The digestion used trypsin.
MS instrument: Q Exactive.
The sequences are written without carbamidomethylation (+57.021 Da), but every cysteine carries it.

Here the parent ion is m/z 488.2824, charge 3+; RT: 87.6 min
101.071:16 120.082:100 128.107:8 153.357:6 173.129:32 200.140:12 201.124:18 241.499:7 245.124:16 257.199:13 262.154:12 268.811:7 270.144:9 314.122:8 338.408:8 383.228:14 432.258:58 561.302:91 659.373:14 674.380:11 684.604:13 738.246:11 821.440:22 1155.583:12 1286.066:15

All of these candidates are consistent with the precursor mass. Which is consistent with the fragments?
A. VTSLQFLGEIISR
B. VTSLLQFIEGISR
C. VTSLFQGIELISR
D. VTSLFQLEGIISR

Option B, VTSLLQFIEGISR.

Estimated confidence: high, 99%
Peak annotations: 262.154 [y2+], 432.258 [y4+], 561.302 [y5+], 674.380 [y6+], 821.440 [y7+], 201.124 [b2+], 245.124 [y2-NH3+], 270.144 [b3-H2O+], 383.228 [b4-H2O+], 173.129 [a2+], 101.071 [imm Q], 120.082 [imm F]